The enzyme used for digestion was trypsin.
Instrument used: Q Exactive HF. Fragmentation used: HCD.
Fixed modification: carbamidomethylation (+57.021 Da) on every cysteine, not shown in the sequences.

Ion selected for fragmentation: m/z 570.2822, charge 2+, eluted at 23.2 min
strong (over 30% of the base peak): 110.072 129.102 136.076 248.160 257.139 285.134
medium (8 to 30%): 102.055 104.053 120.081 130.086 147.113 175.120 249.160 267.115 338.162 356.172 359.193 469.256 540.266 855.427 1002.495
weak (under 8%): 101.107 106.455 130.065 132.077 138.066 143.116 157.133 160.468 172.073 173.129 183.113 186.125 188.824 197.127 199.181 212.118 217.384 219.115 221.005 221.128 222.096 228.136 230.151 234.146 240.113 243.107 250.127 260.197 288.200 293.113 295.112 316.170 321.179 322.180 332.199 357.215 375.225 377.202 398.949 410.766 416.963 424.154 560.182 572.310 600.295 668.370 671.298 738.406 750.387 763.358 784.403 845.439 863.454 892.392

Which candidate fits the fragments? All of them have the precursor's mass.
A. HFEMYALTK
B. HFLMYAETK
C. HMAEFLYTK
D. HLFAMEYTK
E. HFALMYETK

Candidate E. Number of matched b and y ions: 6 for A, 8 for B, 4 for C, 8 for D and 11 for E.

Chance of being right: 99%
Annotated peaks:
y1 147.113
y2 248.160
y3 377.202
y4 540.266
y7 855.427
y8 1002.495
b2 285.134
b3 356.172
b4 469.256
b5 600.295
b6 763.358
y1-H2O 129.102
y1-NH3 130.086
y2-H2O 230.151
y3-H2O 359.193
b3-H2O 338.162
a2 257.139
MY-CO internal 267.115
YE internal 293.113
MY internal 295.112
ALM internal 316.170
FAL internal 332.199
MYE internal 424.154
immonium K 101.107
immonium E 102.055
immonium M 104.053
immonium H 110.072
immonium F 120.081
immonium Y 136.076